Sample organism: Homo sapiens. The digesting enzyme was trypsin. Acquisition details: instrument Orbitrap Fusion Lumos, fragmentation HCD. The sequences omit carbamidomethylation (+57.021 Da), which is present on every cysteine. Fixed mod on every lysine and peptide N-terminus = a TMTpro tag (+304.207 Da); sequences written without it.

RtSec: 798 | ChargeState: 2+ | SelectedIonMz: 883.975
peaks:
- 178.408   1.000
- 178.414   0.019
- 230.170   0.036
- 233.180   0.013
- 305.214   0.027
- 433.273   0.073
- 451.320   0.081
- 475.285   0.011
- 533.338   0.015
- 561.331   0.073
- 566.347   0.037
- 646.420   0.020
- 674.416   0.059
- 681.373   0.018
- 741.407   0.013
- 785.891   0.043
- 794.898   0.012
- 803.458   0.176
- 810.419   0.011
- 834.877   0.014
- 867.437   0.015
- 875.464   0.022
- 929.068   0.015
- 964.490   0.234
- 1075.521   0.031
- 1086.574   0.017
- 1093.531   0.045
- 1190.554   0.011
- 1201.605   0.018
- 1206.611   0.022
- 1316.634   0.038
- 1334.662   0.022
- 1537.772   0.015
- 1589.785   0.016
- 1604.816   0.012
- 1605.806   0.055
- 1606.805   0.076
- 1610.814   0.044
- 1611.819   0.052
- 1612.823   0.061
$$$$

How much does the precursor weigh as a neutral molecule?
The calculation (m/z − 1.00728) × 2 returns 1765.935 Da.

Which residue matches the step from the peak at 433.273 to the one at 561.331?
For a gap of 128.058, the match is glutamine (Q), with residue mass 128.059.

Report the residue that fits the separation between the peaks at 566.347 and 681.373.
That is a gap of 115.026, so it matches aspartate (D) (residue mass 115.027).

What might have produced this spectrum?
QQIEPGEDDK (confidence 0.99)

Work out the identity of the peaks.
305.21 cleaved tag
433.27 b1
451.32 y1
533.34 a2
561.33 b2
566.35 y2
646.42 a3
674.42 b3
681.37 y3
803.46 b4
810.42 y4
867.44 y5
875.46 precursor-NH3^2+
964.49 y6
1075.52 y7-H2O
1086.57 b7
1093.53 y7
1201.61 b8
1206.61 y8
1316.63 b9